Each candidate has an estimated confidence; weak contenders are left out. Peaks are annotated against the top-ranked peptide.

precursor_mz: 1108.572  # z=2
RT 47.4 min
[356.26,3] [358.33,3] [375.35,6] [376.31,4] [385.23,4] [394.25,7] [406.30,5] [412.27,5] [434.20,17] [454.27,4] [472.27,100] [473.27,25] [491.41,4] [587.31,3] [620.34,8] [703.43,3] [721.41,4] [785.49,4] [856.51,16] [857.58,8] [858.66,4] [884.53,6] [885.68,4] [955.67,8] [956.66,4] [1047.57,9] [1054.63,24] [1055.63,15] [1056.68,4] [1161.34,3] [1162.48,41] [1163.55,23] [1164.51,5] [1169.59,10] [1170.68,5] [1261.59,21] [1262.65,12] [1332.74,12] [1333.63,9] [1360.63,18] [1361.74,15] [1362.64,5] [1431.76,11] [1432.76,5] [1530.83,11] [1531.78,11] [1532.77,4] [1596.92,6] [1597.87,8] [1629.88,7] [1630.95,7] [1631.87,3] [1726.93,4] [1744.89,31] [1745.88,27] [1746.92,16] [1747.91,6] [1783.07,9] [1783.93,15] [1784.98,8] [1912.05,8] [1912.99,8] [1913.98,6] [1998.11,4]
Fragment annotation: 375.35 is y3+ +VTR | 472.27 is y4+ +P | 587.31 is y5+ +D | 785.49 is y7+ +VV | 856.51 is y8+ +A | 955.67 is y9+ +V | 1054.63 is y10+ +V | 1169.59 is y11+ +D | 1332.74 is y12+ +Y | 1596.92 is y14+ +TY | 1783.07 is y16+ +GE | 434.20 is b1+ +(+304.21)-E | 491.41 is b2+ +G | 620.34 is b3+ +E | 721.41 is b4+ +T | 884.53 is b5+ +Y | 1047.57 is b6+ +Y | 1162.48 is b7+ +D | 1261.59 is b8+ +V | 1360.63 is b9+ +V | 1431.76 is b10+ +A | 1530.83 is b11+ +V | 1629.88 is b12+ +V | 1744.89 is b13+ +D | 358.33 is y3-NH3+ | 454.27 is y4-H2O+ | 703.43 is b4-H2O+ | 1726.93 is b13-H2O+ | 406.30 is a1+ | 857.58 is y8+ isotope | 885.68 is b5+ isotope | 956.66 is y9+ isotope | 1055.63 is y10+ isotope | 1163.55 is b7+ isotope | 1170.68 is y11+ isotope | 1262.65 is b8+ isotope | 1333.63 is y12+ isotope | 1361.74 is b9+ isotope | 1432.76 is b10+ isotope | 1531.78 is b11+ isotope | 1630.95 is b12+ isotope | 1745.88 is b13+ isotope
Putative peptide: (+304.21)-EGETYYDVVAVVDPVTR
Confidence: 99%
Modified residues: an iTRAQ 8-plex tag on the N-terminus
Chemical formula: C92[13C]7H154N23[15N]O33
Theoretical neutral mass: 2215.1315 Da
Share of listed intensity explained: 78%
Backbone bonds with an ion: 14 of 16
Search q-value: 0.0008
Observed mass: 2215.129 Da
Order not fixed by the main ion series: V15-R17

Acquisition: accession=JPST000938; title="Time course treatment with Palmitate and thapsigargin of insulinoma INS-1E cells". Origin (species): Rattus rattus. Experimental condition: material: INS-1E insulinoma cells; strain: INS-1E. Digestion protease: trypsin. How were the spectra acquired? On LTQ Orbitrap Velos, using CID. The fragment scans are low resolution (about ±0.5 m/z).